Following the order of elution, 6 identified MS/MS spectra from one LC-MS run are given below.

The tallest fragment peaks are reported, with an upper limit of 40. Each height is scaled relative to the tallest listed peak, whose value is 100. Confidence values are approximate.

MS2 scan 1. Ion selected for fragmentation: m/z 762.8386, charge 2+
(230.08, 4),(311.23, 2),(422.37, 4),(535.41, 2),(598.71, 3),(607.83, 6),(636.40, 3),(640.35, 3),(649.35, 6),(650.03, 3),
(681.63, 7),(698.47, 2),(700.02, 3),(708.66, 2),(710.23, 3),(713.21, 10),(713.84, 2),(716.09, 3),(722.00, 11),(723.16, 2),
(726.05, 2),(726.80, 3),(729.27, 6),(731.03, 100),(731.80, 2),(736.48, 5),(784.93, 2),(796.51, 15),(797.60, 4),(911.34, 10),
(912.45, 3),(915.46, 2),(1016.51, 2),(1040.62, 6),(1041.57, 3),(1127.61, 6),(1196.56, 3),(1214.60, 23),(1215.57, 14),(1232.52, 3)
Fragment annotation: y3 +FKK (422.37) | y4 +I (535.41) | y5 +T (636.40) | y6 +C[+57.0215] (796.51) | y7 +D (911.34) | y8 +E (1040.62) | y9 +S (1127.61) | y10 +S (1214.60) | y10++ (607.83) | b2 +YM[+15.9949] (311.23) | b6 (729.27) | y10-H2O (1196.56) | b10-H2O (1232.52) | y6 isotope (797.60) | y7 isotope (912.45) | y8 isotope (1041.57) | y10 isotope (1215.57)
Interpretation: YM[+15.9949]SSEDC[+57.0215]TIFKK (prob. 0.99)
Modifications: oxidation on M2 and carbamidomethylation on C7; Share of listed intensity explained: 38%; Bond coverage: 8 of 11; From protein: 1-phosphatidylinositol 4,5-bisphosphate phosphodiesterase zeta-1 (PLCZ1, Q2VRL0); Location: 139-150; Species: Gallus gallus

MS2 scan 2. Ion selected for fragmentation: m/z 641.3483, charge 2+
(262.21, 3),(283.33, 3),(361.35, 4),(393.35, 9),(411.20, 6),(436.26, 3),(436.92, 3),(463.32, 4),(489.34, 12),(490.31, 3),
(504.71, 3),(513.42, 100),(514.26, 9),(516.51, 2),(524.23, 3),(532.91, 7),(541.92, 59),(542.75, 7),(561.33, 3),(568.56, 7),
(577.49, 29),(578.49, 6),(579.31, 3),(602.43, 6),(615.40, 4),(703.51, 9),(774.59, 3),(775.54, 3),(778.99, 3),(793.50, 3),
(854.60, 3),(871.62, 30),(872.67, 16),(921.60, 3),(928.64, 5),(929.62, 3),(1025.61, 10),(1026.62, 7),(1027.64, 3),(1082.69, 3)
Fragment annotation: y2 +SR (262.21) | y3 +V (361.35) | y4 +Q (489.34) | y5 +I (602.43) | y6 +T (703.51) | y7 +A (774.59) | y8 +P (871.62) | y9 +G (928.64) | y10 +P (1025.61) | y10++ (513.42) | y11 +G (1082.69) | y11++ (541.92) | y12++ +A (577.49) | b6 (411.20) | b10 (793.50) | b11 +Q (921.60) | y8-NH3 (854.60) | b6-H2O (393.35) | b8-H2O (561.33) | y8 isotope (872.67) | y9 isotope (929.62) | y10 isotope (1026.62)
Interpretation: GAAGPGPATIQVSR (prob. 0.99)
Modifications: none; Share of listed intensity explained: 81%; Bond coverage: 11 of 13; From protein: palmitoyl-CoA hydrolase (ACOT7, A0A8V0Z2X9); Location: 5-18; Species: Gallus gallus

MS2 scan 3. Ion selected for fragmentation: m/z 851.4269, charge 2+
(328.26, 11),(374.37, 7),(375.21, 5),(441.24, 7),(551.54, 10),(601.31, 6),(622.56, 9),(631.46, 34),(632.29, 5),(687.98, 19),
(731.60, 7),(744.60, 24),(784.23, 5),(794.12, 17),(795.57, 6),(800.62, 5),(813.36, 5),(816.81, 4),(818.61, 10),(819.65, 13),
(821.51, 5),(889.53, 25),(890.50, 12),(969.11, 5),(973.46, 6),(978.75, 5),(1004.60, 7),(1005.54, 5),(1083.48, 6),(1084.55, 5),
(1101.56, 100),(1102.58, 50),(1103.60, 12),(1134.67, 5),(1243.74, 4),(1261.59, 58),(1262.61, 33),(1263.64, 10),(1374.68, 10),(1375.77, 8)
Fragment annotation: y3 +ARK (374.37) | y6 +LED (731.60) | y7 +S (818.61) | y8 +A (889.53) | y9 +D (1004.60) | y10 +P (1101.56) | y10++ (551.54) | y11 +C[+57.0215] (1261.59) | y11++ (631.46) | y12 +I (1374.68) | y12++ (687.98) | y13++ +L (744.60) | y14++ +V (794.12) | b3 +DVL (328.26) | b4 +I (441.24) | b7 +C[+57.0215]PD (813.36) | y7-H2O (800.62) | y10-H2O (1083.48) | y11-H2O (1243.74) | y11-H2O++ (622.56) | b7-H2O (795.57) | y8 isotope (890.50) | y9 isotope (1005.54) | y10 isotope (1102.58) | y11 isotope (1262.61) | y12 isotope (1375.77)
Interpretation: DVLIC[+57.0215]PDASLEDARK (prob. 0.99)
Modifications: carbamidomethylation on C5; Share of listed intensity explained: 84%; Bond coverage: 10 of 14

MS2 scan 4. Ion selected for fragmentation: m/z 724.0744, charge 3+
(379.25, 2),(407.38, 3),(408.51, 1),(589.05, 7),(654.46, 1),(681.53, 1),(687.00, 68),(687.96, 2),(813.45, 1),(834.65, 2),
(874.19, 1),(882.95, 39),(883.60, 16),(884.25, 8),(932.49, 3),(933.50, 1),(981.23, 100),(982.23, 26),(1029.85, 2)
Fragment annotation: y17++ (882.95) | y17+++ (589.05) | b4 (407.38) | y8-NH3 (883.60)
Interpretation: LPPVPALNRAPGSLQLGAQDR (prob. 0.90)
Modifications: none; Share of listed intensity explained: 23%; Bond coverage: 1 of 20; From protein: hexokinase (HK3, A0A8V0Y5M6); Location: 132-152; Species: Gallus gallus

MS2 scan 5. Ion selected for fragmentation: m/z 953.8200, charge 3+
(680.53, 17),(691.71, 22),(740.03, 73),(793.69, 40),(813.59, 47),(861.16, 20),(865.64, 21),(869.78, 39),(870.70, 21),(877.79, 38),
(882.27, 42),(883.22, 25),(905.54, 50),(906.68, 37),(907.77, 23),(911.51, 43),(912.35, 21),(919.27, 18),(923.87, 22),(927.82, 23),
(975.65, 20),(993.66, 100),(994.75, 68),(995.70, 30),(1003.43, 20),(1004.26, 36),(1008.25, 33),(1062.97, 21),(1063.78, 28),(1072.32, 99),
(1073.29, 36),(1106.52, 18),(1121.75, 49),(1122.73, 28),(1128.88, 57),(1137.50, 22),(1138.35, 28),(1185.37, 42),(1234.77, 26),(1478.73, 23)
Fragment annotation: y5 (680.53) | y6 +L (793.69) | y8 +SI (993.66) | y9 +K (1121.75) | y10 +L (1234.77) | y11++ +F (691.71) | y15++ (877.79) | y17++ +DH (1003.43) | y18++ +H (1072.32) | y19++ +L (1128.88) | y20++ +L (1185.37) | y22+++ +C[+57.0215]D (882.27) | b9 (1106.52) | b13 (1478.73) | b13++ (740.03) | b14++ +F (813.59) | b15++ +L (869.78) | b23+++ (905.54) | y8-H2O (975.65) | b15-H2O++ (861.16) | b20-H2O++ (1138.35) | y8 isotope (994.75) | y9 isotope (1122.73)
Interpretation: TNC[+57.0215]DLLHDHGEADFLKSILIRYTK (prob. 0.99)
Modifications: carbamidomethylation on C3; Share of listed intensity explained: 68%; Bond coverage: 13 of 23; From protein: Albumin (ALB, P19121); Location: 418-441; Species: Gallus gallus

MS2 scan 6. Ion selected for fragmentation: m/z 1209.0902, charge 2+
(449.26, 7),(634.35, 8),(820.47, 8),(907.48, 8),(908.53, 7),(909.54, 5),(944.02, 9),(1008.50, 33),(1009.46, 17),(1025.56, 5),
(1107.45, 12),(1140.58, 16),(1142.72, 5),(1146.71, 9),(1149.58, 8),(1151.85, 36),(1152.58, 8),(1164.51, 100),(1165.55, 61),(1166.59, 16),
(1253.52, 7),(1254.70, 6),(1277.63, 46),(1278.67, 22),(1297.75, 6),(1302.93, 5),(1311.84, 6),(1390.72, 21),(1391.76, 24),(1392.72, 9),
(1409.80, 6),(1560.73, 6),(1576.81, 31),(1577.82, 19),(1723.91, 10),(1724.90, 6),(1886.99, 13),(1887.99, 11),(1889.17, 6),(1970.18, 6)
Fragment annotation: y4 (449.26) | y6 +GK (634.35) | y7 +W (820.47) | y8 +S (907.48) | y9 +T (1008.50) | y10 +V (1107.45) | y11 +G (1164.51) | y12 +I (1277.63) | y13 +L (1390.72) | y14 +W (1576.81) | y15 +F (1723.91) | y16 +Y (1886.99) | y16++ (944.02) | y20++ (1151.85) | b9 (1140.58) | b10 +I (1253.52) | b12 +GV (1409.80) | y20-H2O++ (1142.72) | b12-H2O (1391.76) | y11 isotope (1165.55) | b10 isotope (1254.70) | y12 isotope (1278.67) | y14 isotope (1577.82) | y15 isotope (1724.90) | y16 isotope (1887.99)
Interpretation: DKTADYFWLIGVTSWGKGC[+57.0215]GR (prob. 0.99)
Modifications: carbamidomethylation on C19; Share of listed intensity explained: 82%; Bond coverage: 13 of 20; From protein: Acrosin (ACR, A0A1D5NYZ9); Location: 252-272; Species: Gallus gallus

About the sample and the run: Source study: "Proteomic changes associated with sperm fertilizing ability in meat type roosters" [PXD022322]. Sample from Gallus gallus. Sperm protein content of fertile (fertility above 70%) and subfertile (below 40%) meat-type roosters was compared by label-free GeLC-MS/MS. The aim was to find proteins linked to sperm fertilizing ability. Sample details: material: spermatozoa. Proteins were subjected to digestion with trypsin. MS/MS acquired on LTQ Orbitrap Velos. Fragment tolerance: 0.5 m/z.